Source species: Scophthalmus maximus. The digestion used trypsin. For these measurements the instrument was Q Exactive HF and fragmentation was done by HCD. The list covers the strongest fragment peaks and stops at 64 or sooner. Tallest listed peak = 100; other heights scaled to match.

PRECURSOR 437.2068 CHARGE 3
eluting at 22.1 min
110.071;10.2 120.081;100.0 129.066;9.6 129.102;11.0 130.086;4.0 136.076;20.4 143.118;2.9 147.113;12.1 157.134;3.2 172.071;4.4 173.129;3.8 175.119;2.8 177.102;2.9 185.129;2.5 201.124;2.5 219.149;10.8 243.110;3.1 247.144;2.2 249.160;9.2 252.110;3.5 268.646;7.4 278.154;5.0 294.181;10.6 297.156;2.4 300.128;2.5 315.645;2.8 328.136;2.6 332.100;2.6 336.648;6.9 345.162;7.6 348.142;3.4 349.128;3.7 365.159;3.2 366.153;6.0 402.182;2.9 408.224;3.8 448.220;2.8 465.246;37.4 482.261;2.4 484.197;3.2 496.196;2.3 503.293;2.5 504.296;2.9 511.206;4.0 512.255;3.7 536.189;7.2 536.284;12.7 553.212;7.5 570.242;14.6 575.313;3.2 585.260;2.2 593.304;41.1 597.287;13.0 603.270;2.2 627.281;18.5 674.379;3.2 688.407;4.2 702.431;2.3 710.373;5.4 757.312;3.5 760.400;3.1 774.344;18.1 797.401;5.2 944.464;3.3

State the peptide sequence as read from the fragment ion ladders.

Converting the precursor at m/z 437.2068 (3+) to neutral mass gives 1308.599 Da.

Series: y; read from: C-terminus; start: water plus a proton (19.018):
y1 147.113: +128.095 = K
y2 294.181: +147.068 = F
y3 408.224: +114.043 = N
y4 465.246: +57.022 = G
y5 536.284: +71.038 = A
y6 593.304: +57.020 = G
y8 797.401: +204.097 = a gap that may be F + G (this step gives no order)
y9 944.464: +147.063 = F
MH+ exceeds the last y ion by 365.14, corresponding to unidentified residues

b series, N-terminal residue first, counted from a proton (1.007):
b(n) 366.153: +365.146 = unidentified residues
b(n) 570.242: +204.089 = a gap that may be F + G (this step gives no order)

From b 570.242, y 797.401 and the neutral mass: 57.03 = G
From b 570.242, y 593.304 and the neutral mass: 147.07 = F

Combined: (365.146 Da)FGFGAGNFK. These steps give only the mass of each gap.

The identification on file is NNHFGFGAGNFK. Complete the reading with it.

365.146: NNH, 365.145 by calculation
Whole peptide: calculated 1308.600 Da, measured 1308.599.

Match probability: 99%
Labelled peaks:
147.113: y1
294.181: y2
408.224: y3
465.246: y4
536.284: y5
268.646: y5^2+
593.304: y6
297.156: y6^2+
797.401: y8
944.464: y9
366.153: b3
570.242: b5
129.102: y1-18
130.086: y1-17
448.220: y4-17
348.142: b3-18
349.128: b3-17
496.196: b4-17
553.212: b5-17
757.312: b7-17
129.066: int(GA)
172.071: int(GN)
243.110: int(AGN)
252.110: int(NH)
300.128: int(GAGN)
110.071: H immonium
120.081: F immonium